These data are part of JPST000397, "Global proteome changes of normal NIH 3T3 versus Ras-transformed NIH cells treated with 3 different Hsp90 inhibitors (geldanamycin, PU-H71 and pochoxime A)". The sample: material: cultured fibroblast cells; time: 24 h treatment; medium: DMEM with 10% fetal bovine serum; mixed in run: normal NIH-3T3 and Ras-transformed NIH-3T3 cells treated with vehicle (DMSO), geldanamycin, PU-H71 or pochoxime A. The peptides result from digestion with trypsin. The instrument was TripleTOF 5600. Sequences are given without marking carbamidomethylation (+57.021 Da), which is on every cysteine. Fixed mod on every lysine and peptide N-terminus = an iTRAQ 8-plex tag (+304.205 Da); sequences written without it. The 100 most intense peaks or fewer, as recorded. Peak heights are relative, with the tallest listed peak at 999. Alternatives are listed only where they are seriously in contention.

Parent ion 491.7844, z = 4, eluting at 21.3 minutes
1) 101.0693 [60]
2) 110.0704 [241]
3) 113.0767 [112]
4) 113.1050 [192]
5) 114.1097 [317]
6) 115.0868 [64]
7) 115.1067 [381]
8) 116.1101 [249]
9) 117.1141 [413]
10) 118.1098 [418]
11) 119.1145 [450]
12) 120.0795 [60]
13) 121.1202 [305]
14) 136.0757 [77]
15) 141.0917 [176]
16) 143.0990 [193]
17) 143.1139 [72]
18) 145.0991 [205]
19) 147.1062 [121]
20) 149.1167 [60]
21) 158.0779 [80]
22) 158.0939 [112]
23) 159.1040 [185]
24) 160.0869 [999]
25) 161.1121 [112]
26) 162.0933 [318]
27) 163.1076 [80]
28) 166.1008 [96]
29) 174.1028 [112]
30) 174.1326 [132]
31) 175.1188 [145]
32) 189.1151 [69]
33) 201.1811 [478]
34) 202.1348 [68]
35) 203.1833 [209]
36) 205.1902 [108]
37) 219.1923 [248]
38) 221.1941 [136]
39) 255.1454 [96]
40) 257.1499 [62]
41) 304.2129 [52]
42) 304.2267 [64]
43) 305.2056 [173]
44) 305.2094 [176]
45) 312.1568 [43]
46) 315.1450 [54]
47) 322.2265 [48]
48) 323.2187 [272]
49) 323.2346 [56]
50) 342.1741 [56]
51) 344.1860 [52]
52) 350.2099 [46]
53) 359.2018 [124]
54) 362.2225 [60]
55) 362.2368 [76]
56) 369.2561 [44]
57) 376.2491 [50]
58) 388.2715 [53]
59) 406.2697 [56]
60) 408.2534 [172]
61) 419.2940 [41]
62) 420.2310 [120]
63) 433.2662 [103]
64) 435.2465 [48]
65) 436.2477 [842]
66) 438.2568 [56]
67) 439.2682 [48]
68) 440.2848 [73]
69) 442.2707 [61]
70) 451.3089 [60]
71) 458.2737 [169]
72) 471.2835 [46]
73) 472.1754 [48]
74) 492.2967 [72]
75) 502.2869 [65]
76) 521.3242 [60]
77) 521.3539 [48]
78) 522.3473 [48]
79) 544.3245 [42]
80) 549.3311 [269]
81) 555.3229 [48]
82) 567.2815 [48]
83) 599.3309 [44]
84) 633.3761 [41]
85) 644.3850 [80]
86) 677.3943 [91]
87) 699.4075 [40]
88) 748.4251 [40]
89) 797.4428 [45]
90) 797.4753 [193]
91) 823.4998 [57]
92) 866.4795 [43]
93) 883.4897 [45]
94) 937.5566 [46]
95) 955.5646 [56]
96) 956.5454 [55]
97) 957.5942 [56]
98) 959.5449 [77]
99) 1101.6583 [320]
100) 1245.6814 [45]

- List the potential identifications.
  1. MLQADPNKVSPR (99%)

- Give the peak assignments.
  175.1188,y1+ +R
359.2018,y3+ +SP
458.2737,y4+ +V
1101.6583,y7+ +PNK
436.2477,b1+ +M
549.3311,b2+ +L
677.3943,b3+ +Q
748.4251,b4+ +A
158.0939,y1-NH3+
255.1454,y2-NH3+
342.1741,y3-NH3+
699.4075,y10-H2O++
408.2534,a1+
101.0693,imm Q
305.2094,intact tag
113.1050,reporter ion
114.1097,reporter ion
115.1067,reporter ion
116.1101,reporter ion
117.1141,reporter ion
118.1098,reporter ion
119.1145,reporter ion
121.1202,reporter ion

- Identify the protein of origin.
  RNA-splicing ligase RtcB homolog (Rtcb, Q99LF4), residues 199 to 210.

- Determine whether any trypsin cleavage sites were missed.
  missed=1; after K8.